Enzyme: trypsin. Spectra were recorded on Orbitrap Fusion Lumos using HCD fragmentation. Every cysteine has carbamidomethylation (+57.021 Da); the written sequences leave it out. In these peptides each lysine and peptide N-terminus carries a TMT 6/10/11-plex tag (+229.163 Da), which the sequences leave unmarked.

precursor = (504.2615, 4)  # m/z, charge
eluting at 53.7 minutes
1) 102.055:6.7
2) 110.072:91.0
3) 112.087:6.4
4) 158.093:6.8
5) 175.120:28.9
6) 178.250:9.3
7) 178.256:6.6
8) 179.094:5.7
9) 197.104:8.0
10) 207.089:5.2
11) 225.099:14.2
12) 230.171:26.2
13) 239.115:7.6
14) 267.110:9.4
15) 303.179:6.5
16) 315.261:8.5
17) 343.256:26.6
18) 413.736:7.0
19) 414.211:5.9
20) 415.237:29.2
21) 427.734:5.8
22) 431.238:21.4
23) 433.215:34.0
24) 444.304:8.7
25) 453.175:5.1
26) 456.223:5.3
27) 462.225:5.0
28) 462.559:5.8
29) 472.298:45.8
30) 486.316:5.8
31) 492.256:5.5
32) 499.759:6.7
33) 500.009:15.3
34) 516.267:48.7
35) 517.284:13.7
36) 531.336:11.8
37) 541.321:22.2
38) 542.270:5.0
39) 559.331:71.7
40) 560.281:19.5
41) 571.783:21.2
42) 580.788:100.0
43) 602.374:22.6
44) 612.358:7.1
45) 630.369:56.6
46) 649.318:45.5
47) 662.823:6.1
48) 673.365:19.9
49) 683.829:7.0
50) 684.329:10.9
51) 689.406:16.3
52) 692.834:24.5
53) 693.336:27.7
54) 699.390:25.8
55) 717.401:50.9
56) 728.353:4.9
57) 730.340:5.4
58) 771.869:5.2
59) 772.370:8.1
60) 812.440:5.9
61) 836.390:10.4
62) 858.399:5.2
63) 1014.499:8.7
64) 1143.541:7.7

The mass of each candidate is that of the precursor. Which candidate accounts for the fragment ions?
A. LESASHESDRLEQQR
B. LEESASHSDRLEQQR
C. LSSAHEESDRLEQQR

Best fit: A
Looking at matched b and y ions, we get 22 for A, 12 for B and 12 for C.

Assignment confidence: 0.99
Marked peaks: y1 (175.120); y2 (303.179); y3 (431.238); y4 (560.281); y5 (673.365); y6++ (415.237); y8++ (516.267); y9++ (580.788); y10++ (649.318); y10+++ (433.215); y11++ (692.834); y11+++ (462.225); y12++ (728.353); y13++ (771.869); y14++ (836.390); b1 (343.256); b2 (472.298); b3 (559.331); b4 (630.369); b5 (717.401); b6++ (427.734); b7++ (492.256); y1-NH3 (158.093); y3-NH3 (414.211); y4-H2O (542.270); y6-NH3 (812.440); y8-NH3 (1014.499); y9-NH3 (1143.541); y9-H2O++ (571.783); y11-H2O++ (683.829); b3-H2O (541.321); b4-H2O (612.358); b5-H2O (699.390); b10-NH3++ (662.823); a1 (315.261); a2 (444.304); a3 (531.336); a4 (602.374); a5 (689.406); prec-H2O++++ (499.759); prec-NH3++++ (500.009); internal-SH-CO (197.104); internal-SH-H2O (207.089); internal-SH (225.099); internal-HE-CO (239.115); internal-HE (267.110); imm E (102.055); imm H (110.072); imm R-NH3 (112.087); intact tag (230.171); y11+++ 13C (462.559); y11-H2O++ 13C (684.329); y11++ 13C (693.336); y13++ 13C (772.370)